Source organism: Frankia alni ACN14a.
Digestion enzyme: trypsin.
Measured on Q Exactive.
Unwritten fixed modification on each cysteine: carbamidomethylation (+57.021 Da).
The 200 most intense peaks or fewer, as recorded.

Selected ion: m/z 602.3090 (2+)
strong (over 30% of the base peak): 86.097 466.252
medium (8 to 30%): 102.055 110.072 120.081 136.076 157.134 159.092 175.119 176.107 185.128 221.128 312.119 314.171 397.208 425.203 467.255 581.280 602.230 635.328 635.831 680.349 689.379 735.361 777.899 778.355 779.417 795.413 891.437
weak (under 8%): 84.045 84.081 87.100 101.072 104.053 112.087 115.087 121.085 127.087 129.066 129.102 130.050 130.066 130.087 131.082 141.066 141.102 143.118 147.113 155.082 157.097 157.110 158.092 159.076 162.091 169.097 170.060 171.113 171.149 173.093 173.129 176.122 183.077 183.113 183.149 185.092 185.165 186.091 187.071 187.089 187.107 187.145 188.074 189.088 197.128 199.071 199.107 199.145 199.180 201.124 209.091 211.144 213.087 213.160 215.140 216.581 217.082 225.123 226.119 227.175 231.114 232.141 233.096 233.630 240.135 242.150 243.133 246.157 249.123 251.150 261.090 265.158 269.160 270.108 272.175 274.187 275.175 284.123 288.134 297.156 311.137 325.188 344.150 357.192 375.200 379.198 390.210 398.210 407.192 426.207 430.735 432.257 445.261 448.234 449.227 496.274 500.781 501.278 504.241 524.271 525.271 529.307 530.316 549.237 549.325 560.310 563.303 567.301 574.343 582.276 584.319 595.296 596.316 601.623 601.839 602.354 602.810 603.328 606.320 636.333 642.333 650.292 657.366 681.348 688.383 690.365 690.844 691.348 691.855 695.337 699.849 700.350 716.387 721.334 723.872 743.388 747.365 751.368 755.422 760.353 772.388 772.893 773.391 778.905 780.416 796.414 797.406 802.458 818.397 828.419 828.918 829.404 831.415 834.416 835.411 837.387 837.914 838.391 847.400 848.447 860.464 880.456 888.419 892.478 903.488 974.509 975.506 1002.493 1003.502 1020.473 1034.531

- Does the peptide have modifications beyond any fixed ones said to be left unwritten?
  Yes. The peptide carries the following: cyclisation to pyroglutamate on the N-terminus.

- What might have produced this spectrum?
  (pyro)-QAEIVVDPGHR
Posterior probability: 99%
Other candidates: none found

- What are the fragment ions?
  m/z 466.252: y4
m/z 86.097: L/I immonium
m/z 175.119: y1
m/z 425.203: b4
m/z 397.208: a4
m/z 779.417: y7
m/z 467.255: y4 13C
m/z 680.349: y6
m/z 312.119: b3
m/z 110.072: H immonium
m/z 102.055: E immonium
m/z 581.280: y5
m/z 314.171: internal AEI
m/z 524.271: b5
m/z 780.416: y7 13C
m/z 183.077: b2
m/z 681.348: y6 13C
m/z 721.334: b7-NH3
m/z 112.087: R-NH3 immonium
m/z 84.045: a1
m/z 426.207: b4 13C
m/z 155.082: a2
m/z 449.227: y4-NH3
m/z 158.092: y1-NH3
m/z 390.210: y7²⁺
m/z 101.072: Q immonium
m/z 398.210: a4 13C
m/z 157.110: y1-H2O
m/z 87.100: L/I immonium 13C
m/z 496.274: a5
m/z 284.123: a3
m/z 606.320: b6-NH3
m/z 176.122: y1 13C
m/z 818.397: b8-NH3
m/z 270.108: internal DPG
m/z 525.271: b5 13C
m/z 407.192: b4-H2O

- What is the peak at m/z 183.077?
  The identity of the m/z 183.077 peak is b2: the first 2 residues (QA), charge 1+.

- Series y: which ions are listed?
  y1, y4, y5, y6 and y7.

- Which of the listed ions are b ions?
  b2, b3, b4 and b5.